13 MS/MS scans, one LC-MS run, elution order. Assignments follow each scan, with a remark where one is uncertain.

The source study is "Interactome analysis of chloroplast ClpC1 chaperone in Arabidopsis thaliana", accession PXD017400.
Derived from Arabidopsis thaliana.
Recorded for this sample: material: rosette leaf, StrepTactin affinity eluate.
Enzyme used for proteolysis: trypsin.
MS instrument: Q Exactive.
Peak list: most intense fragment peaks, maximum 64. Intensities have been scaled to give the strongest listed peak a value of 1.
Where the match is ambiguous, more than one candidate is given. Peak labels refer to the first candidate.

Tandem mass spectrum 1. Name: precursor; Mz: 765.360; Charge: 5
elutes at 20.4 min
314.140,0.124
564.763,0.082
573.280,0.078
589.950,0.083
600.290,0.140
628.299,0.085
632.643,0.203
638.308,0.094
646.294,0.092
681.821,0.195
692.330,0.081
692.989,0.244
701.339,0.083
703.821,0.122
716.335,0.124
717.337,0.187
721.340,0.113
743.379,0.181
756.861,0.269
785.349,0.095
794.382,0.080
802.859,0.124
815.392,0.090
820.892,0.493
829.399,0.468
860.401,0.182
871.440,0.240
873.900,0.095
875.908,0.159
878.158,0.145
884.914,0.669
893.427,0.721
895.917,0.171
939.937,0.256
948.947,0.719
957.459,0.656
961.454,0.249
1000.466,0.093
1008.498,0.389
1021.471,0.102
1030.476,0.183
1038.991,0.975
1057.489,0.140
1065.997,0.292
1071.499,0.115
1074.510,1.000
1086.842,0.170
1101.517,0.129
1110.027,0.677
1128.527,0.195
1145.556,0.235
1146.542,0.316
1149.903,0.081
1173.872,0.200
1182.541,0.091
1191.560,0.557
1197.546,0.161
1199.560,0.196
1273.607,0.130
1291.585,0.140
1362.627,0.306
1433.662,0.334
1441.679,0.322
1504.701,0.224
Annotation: nothing assigned
Candidates: unidentified

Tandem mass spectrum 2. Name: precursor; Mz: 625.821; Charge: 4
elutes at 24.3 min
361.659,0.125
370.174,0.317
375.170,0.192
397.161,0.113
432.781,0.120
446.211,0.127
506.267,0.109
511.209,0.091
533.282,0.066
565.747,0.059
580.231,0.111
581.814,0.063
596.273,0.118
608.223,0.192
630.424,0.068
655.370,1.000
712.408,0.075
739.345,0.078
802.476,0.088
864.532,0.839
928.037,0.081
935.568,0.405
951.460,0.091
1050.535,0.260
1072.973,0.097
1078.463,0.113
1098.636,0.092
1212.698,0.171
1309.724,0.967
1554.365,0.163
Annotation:
630.424,y6+
864.532,y8+
935.568,y9+
1098.636,y10+
1212.698,y11+
1309.724,y12+
655.370,y12++
397.161,b3+
511.209,b4+
361.659,b6++
1078.463,b10+
596.273,b11++
608.223,b5-NH3+
375.170,int PNY
Candidates:
1. C[Carbamidomethyl]VHNNPQGGNLPNYAPHSAIVLK (confidence 90%)

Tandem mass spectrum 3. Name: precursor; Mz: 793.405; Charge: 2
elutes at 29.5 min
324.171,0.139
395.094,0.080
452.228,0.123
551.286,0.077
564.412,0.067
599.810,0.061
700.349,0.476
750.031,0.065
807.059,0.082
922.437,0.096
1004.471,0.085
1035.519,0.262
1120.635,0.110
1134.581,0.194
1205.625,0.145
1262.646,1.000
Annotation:
922.437,y8+
1035.519,y9+
1134.581,y10+
1205.625,y11+
1262.646,y12+
700.349,y13++
324.171,b3+
452.228,b5+
551.286,b6+
Candidates:
1. SVHGAVIEVFEGDAR (confidence 90%)

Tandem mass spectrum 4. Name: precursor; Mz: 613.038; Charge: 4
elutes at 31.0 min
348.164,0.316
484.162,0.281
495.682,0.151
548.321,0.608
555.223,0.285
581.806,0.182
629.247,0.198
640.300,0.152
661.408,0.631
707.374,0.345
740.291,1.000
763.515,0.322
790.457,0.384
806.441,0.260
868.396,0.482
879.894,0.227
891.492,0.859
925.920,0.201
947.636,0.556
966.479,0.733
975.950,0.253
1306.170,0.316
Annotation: nothing assigned
Candidates: not identified

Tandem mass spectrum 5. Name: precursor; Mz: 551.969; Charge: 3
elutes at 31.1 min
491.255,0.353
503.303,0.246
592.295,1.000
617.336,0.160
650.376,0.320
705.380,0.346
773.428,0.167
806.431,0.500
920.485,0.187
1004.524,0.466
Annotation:
491.255,y4+
592.295,y5+
705.380,y6+
806.431,y7+
1004.524,y9+
503.303,b4+
650.376,b5+
617.336,b11-NH3++
Candidates:
1. FNIKFPTTLTSEQK (confidence 90%)

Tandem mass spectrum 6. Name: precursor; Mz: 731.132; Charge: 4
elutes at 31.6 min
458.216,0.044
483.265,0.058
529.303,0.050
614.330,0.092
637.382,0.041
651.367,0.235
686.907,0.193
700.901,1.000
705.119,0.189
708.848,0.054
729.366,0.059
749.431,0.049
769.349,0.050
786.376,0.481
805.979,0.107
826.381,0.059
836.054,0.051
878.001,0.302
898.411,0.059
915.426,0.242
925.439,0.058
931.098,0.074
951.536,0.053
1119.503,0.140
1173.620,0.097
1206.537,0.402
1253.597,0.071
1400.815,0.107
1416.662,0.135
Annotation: nothing assigned
Candidates: no peptide assigned

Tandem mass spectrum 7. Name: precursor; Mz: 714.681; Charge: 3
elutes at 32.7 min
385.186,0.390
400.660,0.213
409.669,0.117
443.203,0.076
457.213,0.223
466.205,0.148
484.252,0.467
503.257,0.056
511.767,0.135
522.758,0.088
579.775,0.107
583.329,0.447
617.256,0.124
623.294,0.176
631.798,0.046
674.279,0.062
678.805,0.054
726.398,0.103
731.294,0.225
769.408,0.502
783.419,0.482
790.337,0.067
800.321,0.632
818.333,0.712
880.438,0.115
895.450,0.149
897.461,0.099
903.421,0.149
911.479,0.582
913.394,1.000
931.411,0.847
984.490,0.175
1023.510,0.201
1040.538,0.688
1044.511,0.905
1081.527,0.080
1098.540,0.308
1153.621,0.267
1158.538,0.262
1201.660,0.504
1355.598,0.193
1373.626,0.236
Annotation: nothing assigned
Candidates: unidentified

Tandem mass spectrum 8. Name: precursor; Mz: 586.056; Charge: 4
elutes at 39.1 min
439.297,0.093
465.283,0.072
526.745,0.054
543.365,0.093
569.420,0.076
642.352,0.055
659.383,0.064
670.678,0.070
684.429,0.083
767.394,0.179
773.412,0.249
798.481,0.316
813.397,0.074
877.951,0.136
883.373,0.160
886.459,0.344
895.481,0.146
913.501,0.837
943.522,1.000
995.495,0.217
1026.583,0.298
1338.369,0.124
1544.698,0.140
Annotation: nothing assigned
Candidates: not identified

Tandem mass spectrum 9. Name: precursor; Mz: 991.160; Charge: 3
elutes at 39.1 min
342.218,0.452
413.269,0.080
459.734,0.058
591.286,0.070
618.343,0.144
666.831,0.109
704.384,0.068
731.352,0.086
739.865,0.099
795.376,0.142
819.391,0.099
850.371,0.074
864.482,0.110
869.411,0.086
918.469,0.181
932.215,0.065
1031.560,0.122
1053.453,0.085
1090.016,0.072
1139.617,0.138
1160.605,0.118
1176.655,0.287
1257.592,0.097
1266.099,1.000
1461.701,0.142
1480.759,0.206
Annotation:
618.343,y6+
864.482,y8+
1139.617,y10+
1266.099,y22++
666.831,b12++
795.376,b14++
1257.592,y22-NH3++
Candidates:
1. LLDVPLQGHTEEC[Carbamidomethyl]PDQFQFVSAVVDK (confidence 60%)

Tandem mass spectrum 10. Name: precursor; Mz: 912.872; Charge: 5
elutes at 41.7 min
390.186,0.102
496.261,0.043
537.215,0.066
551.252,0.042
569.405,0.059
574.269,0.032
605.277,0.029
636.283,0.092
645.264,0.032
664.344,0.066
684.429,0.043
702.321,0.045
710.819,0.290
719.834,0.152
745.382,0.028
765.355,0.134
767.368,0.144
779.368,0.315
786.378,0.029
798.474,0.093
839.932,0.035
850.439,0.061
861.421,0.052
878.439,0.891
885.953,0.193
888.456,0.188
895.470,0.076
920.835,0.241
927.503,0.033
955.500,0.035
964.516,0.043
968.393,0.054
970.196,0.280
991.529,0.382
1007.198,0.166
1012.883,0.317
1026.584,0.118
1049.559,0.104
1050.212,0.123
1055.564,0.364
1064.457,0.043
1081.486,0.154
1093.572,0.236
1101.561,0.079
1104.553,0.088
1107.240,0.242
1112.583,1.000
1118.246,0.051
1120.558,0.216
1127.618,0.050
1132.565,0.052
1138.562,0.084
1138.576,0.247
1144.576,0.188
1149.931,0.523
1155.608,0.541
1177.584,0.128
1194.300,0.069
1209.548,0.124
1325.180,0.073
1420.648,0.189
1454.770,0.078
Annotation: nothing assigned
Candidates: not identified

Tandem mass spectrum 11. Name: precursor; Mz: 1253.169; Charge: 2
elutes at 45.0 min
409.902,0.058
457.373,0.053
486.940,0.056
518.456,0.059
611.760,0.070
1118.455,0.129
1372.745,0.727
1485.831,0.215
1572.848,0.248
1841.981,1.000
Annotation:
1372.745,y13+
1485.831,y14+
1572.848,y15+
1841.981,y18+
Candidates:
1. AFGSLSTPTASLPDLNSSALSSILR (confidence 60%)

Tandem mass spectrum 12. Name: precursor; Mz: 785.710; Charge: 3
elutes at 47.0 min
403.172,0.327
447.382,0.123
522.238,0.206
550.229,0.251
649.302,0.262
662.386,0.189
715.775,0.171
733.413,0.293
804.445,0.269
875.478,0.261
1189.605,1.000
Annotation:
733.413,y7+
804.445,y8+
875.478,y9+
1189.605,y12+
550.229,b5+
649.302,b6+
522.238,a5+
Candidates:
1. [Gln->pyro-Glu]-QFSGFVSDDSIGEQAAALDSSLK (confidence 90%)

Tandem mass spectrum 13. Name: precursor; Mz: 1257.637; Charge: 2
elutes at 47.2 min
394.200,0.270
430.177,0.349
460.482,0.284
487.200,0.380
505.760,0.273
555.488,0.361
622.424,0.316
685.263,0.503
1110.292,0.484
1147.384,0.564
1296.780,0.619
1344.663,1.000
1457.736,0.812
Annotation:
1344.663,y12+
1457.736,y13+
430.177,b4+
487.200,b5+
685.263,b7-H2O+
Candidates:
1. [Gln->pyro-Glu]-QFNGGSELQLILDKYTGTGFQSK (confidence 60%)